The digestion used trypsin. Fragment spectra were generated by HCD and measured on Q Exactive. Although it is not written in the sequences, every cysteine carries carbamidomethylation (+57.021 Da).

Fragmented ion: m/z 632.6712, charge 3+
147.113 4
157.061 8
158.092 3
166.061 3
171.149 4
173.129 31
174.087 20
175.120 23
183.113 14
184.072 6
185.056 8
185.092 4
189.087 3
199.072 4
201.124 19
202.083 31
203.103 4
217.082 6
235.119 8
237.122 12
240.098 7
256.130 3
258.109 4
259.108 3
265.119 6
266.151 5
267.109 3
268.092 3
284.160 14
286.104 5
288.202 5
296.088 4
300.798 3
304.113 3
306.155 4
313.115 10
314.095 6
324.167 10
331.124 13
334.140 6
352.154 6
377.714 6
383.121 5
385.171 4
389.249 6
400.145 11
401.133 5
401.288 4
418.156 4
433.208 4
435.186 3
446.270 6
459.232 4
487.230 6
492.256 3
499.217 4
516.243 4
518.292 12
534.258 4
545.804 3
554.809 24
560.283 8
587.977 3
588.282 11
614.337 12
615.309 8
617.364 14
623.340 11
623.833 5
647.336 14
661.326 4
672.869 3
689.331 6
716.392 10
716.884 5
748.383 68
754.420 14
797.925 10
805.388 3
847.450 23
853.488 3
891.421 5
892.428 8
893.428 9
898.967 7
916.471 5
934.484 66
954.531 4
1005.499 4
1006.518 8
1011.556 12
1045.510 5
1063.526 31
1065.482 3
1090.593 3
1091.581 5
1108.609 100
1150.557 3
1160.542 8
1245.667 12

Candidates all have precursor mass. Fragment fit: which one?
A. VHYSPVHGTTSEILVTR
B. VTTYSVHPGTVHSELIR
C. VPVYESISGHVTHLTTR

Answer: B
Matching the b and y ions to the spectrum gives 3 for A, 18 for B and 2 for C.

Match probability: 99%
Peaks accounted for: {"y10+": 1108.609, "a2+": 173.129, "y10++": 554.809, "y1+": 175.120, "b2+": 201.124, "y6+": 754.420, "y5+": 617.364, "b3-H2O+": 284.160, "b2-H2O+": 183.113, "y9+": 1011.556, "y11+": 1245.667, "y11-H2O++": 614.337, "y11++": 623.340, "y14++": 797.925, "SVH internal": 324.167, "y13++": 716.392, "y16++": 898.967, "YSVH internal": 487.230, "y6++": 377.714, "y10-NH3+": 1091.581, "y2+": 288.202, "SVH-H2O internal": 306.155, "y8+": 954.531, "y3+": 401.288, "b5-H2O+": 534.258, "PGTVH internal": 492.256, "y7+": 853.488, "y12++": 672.869, "PGT internal": 256.130, "y1-NH3+": 158.092, "y10-H2O+": 1090.593, "y10-H2O++": 545.804}